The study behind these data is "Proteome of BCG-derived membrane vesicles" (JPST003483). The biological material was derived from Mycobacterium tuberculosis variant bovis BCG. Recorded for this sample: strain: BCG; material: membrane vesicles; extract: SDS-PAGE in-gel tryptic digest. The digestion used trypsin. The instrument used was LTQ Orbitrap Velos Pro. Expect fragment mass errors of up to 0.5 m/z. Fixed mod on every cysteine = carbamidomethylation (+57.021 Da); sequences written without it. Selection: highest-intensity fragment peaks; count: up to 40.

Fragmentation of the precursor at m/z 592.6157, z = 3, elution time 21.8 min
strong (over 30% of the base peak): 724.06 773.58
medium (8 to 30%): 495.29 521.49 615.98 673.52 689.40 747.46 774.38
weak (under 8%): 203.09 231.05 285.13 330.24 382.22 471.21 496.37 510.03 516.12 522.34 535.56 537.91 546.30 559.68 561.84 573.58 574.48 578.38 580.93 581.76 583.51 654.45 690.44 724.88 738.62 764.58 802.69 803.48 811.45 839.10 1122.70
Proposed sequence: VMVTDGVNDRQEEAGR
ID confidence: 0.90
Formula: C70H118N24O28S
Theoretical neutral mass: 1774.8268 Da
Intensity explained: 61%
Ion assignments: 203.09 a(2); 231.05 b(2); 285.13 y(3)-H2O; 516.12 y(14)^3+; 537.91 y(9)^2+; 546.30 b(5); 578.38 y(10)-H2O^2+; 615.98 y(11)^2+; 673.52 y(12)^2+; 689.40 y(6); 690.44 y(6) isotope; 724.06 y(13)^2+; 773.58 y(14)^2+; 839.10 y(15)^2+